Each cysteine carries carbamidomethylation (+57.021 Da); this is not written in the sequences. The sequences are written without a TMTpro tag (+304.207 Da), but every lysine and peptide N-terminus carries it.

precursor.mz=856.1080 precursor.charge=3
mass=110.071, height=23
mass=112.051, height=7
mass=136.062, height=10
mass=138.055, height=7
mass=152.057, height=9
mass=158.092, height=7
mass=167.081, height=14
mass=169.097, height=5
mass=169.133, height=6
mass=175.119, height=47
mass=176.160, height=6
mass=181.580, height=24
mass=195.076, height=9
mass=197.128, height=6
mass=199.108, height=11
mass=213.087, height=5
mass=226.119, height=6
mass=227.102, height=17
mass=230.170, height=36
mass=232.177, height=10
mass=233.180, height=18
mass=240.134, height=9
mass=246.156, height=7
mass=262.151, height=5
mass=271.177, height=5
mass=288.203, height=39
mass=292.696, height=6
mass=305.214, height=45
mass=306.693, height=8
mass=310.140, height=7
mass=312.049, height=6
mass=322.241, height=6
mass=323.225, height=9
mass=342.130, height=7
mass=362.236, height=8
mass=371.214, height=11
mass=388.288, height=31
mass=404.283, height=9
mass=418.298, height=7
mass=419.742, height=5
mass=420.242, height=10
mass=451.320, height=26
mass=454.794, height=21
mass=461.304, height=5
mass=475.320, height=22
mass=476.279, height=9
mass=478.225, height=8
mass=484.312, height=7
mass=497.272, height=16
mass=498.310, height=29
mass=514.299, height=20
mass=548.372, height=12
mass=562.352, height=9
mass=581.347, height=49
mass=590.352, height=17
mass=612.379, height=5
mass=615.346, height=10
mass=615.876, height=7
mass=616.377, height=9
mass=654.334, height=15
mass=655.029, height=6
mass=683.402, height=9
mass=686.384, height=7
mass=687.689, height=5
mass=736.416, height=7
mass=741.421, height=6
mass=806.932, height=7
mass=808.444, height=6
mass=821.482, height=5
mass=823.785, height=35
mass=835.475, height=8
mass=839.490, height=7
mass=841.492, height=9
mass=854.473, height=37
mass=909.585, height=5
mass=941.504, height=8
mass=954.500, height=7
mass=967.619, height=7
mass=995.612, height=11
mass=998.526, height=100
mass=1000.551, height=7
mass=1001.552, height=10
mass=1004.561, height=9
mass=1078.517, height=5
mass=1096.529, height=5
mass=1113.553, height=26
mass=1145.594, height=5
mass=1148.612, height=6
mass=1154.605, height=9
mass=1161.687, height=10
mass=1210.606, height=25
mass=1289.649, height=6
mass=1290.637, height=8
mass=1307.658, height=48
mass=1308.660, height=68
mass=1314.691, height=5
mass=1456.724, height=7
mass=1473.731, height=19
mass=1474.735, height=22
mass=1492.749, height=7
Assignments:
158.09,y1-NH3+
169.10,internal-PA
175.12,y1+
199.11,internal-TP
213.09,internal-PD
227.10,internal-PE
240.13,internal-PAA
271.18,y2-NH3+
288.20,y2+
305.21,whole tag
310.14,internal-PPD
362.24,b1+
454.79,b3++
476.28,b2+
497.27,y4-NH3+
498.31,b4++
514.30,y4+
581.35,b6-H3PO4++
615.35,y5+
654.33,y13++
686.38,y6+
854.47,y8+
941.50,y9+
967.62,a4+
995.61,b4+
998.53,y10+
1096.53,y11-NH3+
1113.55,y11+
1161.69,b6-H3PO4+
1210.61,y12+
1289.65,y13-H2O+
1290.64,y13-NH3+
1307.66,y13+
1308.66,y13+ iso1
1473.73,y15-H3PO4+
1474.74,y15-H3PO4+ iso1
Matches:
1. GNKSPS[+79.9663]PPDGSPAATPEIR (prob. 99%)
Modified residues: phosphorylation on S6
Precursor error: -2.5 ppm
Explained intensity: 55%
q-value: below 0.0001
Source protein: Myc box-dependent-interacting protein 1 (BIN1, O00499)
Position in protein: 293-311
Organism: Homo sapiens
Observed mass: 2565.302 Da

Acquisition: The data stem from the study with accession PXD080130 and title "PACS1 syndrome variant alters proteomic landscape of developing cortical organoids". Material from Homo sapiens was analysed. Experimental condition: material: cortical organoids. The sample was digested using trypsin. Mass spectrometer Orbitrap Fusion Lumos, fragmentation HCD.